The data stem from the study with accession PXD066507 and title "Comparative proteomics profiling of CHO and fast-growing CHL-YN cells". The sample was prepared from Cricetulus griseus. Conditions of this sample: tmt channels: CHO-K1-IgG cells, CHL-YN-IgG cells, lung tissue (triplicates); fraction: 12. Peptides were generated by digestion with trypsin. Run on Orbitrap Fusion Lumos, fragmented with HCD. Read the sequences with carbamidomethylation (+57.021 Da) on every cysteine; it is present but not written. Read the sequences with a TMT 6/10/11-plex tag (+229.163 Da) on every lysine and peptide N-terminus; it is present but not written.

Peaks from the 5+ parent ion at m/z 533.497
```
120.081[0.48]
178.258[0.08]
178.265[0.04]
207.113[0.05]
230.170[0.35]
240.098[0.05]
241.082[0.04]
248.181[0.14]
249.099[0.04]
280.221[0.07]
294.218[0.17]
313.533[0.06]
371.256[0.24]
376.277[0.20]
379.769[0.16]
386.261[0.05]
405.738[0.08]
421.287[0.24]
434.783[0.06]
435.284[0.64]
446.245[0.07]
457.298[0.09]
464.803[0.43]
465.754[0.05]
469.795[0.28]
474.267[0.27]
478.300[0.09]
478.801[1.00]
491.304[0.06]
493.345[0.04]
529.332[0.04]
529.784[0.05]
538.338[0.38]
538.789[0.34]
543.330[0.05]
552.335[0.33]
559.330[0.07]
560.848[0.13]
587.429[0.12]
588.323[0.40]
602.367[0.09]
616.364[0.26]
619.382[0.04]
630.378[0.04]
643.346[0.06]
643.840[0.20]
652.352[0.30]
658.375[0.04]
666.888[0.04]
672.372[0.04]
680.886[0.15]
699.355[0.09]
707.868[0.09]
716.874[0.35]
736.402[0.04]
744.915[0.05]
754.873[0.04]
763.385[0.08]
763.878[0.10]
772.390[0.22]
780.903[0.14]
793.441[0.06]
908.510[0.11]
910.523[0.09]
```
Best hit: KPGQSFQEQVEHYRDK
P(correct): 0.99
Modifications: only the fixed ones; Calculated mass: 2662.4436 Da; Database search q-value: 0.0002; Observed mass: 2662.449 Da
What each peak is:
F immonium	120.081
cleaved tag	230.170
b1 2+	294.218
b3 2+	371.256
y1	376.277
y4 2+	405.738
b4 2+	435.284
y5-NH3 2+	465.754
b5-H2O 2+	469.795
y5 2+	474.267
b5 2+	478.801
y2	491.304
y6-H2O 2+	529.784
y6 2+	538.789
b6-H2O 2+	543.330
b6 2+	552.335
b1	587.429
y7 2+	588.323
b7 2+	616.364
y3-NH3	630.378
y8-H2O 2+	643.346
y8-NH3 2+	643.840
y8 2+	652.352
b8-NH3 2+	672.372
b8 2+	680.886
y9-H2O 2+	707.868
y9 2+	716.874
b9-NH3 2+	736.402
b9 2+	744.915
y10-NH3 2+	772.390
y10 2+	780.903
y4-NH3	793.441